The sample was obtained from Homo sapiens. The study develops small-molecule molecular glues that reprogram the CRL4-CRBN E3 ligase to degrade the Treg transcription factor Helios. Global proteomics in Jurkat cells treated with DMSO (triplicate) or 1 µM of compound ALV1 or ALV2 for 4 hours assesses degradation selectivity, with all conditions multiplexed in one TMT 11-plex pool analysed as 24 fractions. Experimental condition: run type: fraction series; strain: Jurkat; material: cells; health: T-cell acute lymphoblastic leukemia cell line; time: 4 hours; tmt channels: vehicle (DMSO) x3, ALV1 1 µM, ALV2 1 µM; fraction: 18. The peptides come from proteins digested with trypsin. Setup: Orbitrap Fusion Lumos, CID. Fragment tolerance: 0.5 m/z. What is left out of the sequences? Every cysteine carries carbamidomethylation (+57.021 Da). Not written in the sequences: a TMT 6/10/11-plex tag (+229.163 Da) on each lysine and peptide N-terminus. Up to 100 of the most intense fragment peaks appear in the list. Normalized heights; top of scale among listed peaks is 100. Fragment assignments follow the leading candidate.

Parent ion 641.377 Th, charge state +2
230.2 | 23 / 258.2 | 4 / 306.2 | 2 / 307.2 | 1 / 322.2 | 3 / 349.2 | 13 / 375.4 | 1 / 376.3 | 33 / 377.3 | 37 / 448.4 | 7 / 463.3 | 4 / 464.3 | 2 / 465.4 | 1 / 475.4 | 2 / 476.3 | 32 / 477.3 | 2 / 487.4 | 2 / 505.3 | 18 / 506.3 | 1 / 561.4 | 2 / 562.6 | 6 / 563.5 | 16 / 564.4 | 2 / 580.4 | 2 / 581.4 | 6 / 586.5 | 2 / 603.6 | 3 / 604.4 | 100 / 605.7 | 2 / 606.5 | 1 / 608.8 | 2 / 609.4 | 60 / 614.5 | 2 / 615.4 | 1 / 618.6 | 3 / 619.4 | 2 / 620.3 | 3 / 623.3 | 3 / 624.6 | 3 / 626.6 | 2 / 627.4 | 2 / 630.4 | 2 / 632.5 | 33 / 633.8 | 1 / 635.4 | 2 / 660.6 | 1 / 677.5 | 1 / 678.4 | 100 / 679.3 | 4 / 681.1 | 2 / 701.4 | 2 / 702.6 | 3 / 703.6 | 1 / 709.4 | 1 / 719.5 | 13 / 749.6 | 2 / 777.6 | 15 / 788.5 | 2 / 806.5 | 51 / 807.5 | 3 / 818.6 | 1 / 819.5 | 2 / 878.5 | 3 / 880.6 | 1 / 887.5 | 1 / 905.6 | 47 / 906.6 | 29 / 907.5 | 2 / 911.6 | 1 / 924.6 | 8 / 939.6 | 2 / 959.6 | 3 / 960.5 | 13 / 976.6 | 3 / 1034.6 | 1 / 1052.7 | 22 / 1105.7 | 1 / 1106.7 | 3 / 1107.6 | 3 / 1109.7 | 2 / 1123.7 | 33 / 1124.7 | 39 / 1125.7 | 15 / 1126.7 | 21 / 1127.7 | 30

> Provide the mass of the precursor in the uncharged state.
M = (m/z − 1.00728) × 2 = 1280.739 Da.

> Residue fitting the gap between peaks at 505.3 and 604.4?
The separation is 99.1, consistent with valine (V) at residue mass 99.1.

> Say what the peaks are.
a1 at 349.2, y1 at 376.3, b1 at 377.3, a2 at 448.4, b2 at 476.3, b2 isotope at 477.3, y2 at 505.3, y2 isotope at 506.3, b3 at 563.5, b3 isotope at 564.4, y3 at 604.4, prec-H2O²⁺ at 632.5, b4 at 678.4, b4 isotope at 679.3, y4-H2O at 701.4, y4 at 719.5, b5 at 777.6, y5-H2O at 788.5, y5 at 806.5, y5 isotope at 807.5, a6 at 878.5, y6 at 905.6

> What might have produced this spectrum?
FVSDVEK (prob. 99%)

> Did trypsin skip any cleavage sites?
No missed cleavages.

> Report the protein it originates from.
Transcriptional repressor NF-X1 (NFX1, Q12986), residues 996 to 1002.

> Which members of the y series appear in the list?
y1, y2, y3, y4, y5 and y6.